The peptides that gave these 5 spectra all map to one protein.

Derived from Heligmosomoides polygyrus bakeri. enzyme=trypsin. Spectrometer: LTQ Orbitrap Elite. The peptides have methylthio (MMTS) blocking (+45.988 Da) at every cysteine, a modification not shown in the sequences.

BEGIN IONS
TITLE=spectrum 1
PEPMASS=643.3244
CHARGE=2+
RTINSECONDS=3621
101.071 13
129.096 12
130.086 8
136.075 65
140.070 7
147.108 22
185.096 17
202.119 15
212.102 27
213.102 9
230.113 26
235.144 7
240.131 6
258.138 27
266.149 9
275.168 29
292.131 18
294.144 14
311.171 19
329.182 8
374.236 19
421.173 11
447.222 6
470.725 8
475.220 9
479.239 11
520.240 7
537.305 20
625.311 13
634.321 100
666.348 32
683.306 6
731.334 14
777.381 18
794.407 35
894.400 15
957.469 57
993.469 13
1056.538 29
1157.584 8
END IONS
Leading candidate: QTVYQEYVQK
Confidence: 0.99
Ion assignments: 275.168 is y2 | 374.236 is y3 | 537.305 is y4 | 666.348 is y5 | 794.407 is y6 | 957.469 is y7 | 479.239 is y7++ | 1056.538 is y8 | 1157.584 is y9 | 230.113 is b2 | 329.182 is b3 | 130.086 is y1-NH3 | 777.381 is y6-NH3 | 470.725 is y7-NH3++ | 212.102 is b2-H2O | 311.171 is b3-H2O | 475.220 is b4-NH3 | 731.334 is b6-H2O | 894.400 is b7-H2O | 993.469 is b8-H2O | 101.071 is a1 | 202.119 is a2 | 634.321 is precursor-H2O++ | 292.131 is internal YQ | 421.173 is internal YQE | 520.240 is internal VYQE | 136.075 is Imm-Y

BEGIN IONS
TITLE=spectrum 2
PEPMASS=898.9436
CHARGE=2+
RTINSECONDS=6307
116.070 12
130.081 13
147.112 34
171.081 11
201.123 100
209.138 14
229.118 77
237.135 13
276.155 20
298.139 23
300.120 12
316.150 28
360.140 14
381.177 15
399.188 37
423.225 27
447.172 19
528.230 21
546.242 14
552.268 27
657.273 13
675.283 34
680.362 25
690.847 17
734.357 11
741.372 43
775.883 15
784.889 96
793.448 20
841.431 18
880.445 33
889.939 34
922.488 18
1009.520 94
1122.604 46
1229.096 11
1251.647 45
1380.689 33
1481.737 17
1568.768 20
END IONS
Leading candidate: DLSTEEISELKEFEK
Confidence: 0.99
Ion assignments: 147.112 is y1 | 276.155 is y2 | 423.225 is y3 | 552.268 is y4 | 680.362 is y5 | 793.448 is y6 | 922.488 is y7 | 1009.520 is y8 | 1122.604 is y9 | 1251.647 is y10 | 1380.689 is y11 | 690.847 is y11++ | 1481.737 is y12 | 741.372 is y12++ | 1568.768 is y13 | 784.889 is y13++ | 841.431 is y14++ | 229.118 is b2 | 316.150 is b3 | 546.242 is b5 | 675.283 is b6 | 775.883 is y13-H2O++ | 298.139 is b3-H2O | 399.188 is b4-H2O | 528.230 is b5-H2O | 657.273 is b6-H2O | 201.123 is a2 | 889.939 is precursor-H2O++ | 360.140 is internal TEE | 447.172 is internal STEE

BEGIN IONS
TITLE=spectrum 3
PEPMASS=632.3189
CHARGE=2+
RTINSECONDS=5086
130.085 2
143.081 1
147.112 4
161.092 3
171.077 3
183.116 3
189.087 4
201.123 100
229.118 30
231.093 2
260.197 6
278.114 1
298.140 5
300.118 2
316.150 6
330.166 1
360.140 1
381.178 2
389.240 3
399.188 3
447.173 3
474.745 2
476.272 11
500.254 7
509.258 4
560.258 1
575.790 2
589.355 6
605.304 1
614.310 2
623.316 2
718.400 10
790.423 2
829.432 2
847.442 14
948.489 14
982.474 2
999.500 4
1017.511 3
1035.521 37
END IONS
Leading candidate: DLSTEEISELK
Confidence: 0.99
Ion assignments: 147.112 is y1 | 260.197 is y2 | 389.240 is y3 | 476.272 is y4 | 589.355 is y5 | 718.400 is y6 | 847.442 is y7 | 948.489 is y8 | 474.745 is y8++ | 1035.521 is y9 | 229.118 is b2 | 316.150 is b3 | 130.085 is y1-NH3 | 829.432 is y7-H2O | 1017.511 is y9-H2O | 509.258 is y9-H2O++ | 298.140 is b3-H2O | 399.188 is b4-H2O | 201.123 is a2 | 623.316 is precursor-H2O++ | 161.092 is internal ST-CO | 171.077 is internal ST-H2O | 189.087 is internal ST | 330.166 is internal EIS | 360.140 is internal TEE | 447.173 is internal STEE

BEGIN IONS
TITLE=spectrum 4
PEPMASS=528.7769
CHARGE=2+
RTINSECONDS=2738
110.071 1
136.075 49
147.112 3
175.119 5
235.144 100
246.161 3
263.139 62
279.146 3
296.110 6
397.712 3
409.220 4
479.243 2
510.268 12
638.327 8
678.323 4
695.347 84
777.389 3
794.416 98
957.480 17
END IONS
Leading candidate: VYVGQTYAR
Confidence: 0.99
Ion assignments: 175.119 is y1 | 409.220 is y3 | 510.268 is y4 | 638.327 is y5 | 695.347 is y6 | 794.416 is y7 | 397.712 is y7++ | 957.480 is y8 | 479.243 is y8++ | 263.139 is b2 | 678.323 is y6-NH3 | 777.389 is y7-NH3 | 235.144 is a2 | 136.075 is Imm-Y

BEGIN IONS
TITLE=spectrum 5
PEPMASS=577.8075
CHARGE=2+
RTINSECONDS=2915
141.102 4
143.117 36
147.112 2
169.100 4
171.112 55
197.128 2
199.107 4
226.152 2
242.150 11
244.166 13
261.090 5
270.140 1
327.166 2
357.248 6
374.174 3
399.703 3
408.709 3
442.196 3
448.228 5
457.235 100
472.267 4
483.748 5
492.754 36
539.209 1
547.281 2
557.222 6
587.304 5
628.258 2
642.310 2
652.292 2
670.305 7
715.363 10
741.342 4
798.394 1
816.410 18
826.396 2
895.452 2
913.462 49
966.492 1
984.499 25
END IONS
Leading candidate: AVAPTQDDLPK
Confidence: 0.99
Ion assignments: 147.112 is y1 | 244.166 is y2 | 357.248 is y3 | 587.304 is y5 | 715.363 is y6 | 816.410 is y7 | 408.709 is y7++ | 913.462 is y8 | 457.235 is y8++ | 984.499 is y9 | 492.754 is y9++ | 171.112 is b2 | 242.150 is b3 | 798.394 is y7-H2O | 399.703 is y7-H2O++ | 895.452 is y8-H2O | 448.228 is y8-H2O++ | 966.492 is y9-H2O | 483.748 is y9-H2O++ | 143.117 is a2 | 199.107 is internal PT | 327.166 is internal PTQ | 442.196 is internal PTQD | 557.222 is internal PTQDD | 670.305 is internal PTQDDL

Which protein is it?
Aspartyl protease inhibitor (HPBE_LOCUS8003, A0A183FL91).

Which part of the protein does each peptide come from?
AVAPTQDDLPK (100-110), VYVGQTYAR (138-146), DLSTEEISELK (147-157), DLSTEEISELKEFEK (147-161), QTVYQEYVQK (163-172).

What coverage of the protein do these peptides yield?
The peptides include 45 of the 225 residues of the protein (20%).